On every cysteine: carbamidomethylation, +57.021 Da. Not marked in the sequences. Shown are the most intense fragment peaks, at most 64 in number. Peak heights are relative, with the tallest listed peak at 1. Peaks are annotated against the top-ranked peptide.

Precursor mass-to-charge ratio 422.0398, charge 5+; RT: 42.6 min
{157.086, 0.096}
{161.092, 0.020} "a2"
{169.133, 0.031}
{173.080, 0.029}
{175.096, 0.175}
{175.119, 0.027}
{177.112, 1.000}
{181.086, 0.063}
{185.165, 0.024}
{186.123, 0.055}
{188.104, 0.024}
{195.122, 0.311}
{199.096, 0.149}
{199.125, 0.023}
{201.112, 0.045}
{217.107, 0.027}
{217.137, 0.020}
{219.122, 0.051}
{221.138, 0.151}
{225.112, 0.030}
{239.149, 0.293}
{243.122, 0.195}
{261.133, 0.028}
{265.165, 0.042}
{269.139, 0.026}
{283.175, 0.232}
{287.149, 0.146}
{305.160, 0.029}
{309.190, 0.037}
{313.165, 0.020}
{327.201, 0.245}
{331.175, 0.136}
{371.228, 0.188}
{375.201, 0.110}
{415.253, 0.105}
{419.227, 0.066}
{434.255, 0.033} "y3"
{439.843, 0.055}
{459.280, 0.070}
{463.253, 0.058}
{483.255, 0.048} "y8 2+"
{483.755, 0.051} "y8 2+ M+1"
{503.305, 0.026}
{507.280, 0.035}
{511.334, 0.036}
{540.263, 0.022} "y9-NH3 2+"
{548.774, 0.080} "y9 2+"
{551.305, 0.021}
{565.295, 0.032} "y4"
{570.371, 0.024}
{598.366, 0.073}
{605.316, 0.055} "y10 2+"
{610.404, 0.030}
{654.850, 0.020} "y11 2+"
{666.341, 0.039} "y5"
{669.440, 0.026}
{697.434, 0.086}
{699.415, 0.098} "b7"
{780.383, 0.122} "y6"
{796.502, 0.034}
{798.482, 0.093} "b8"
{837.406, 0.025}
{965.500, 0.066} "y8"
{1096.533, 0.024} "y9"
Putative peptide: TSLRGLAVVLMGKNTMMRK
P(correct): 0.90
Calculated mass: 2105.1635 Da; Mass error: -0.4 ppm; Explained intensity: 14%; Cleavages seen: 9 of 18; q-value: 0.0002; Protein match: Large ribosomal subunit protein uL10 (RpLP0, P19889); Location: 45-63; Species: Drosophila melanogaster; Residues whose order the peaks leave open: T1-A7, G12-K13, M17-K19

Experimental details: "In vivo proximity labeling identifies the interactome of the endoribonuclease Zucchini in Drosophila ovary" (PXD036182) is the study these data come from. The sample material stems from Drosophila melanogaster. Experimental condition: material: ovary; extract: streptavidin-enriched biotinylated peptides. The proteins were cleaved with trypsin. The mass spectrometer used was Orbitrap Eclipse, with HCD as the fragmentation method.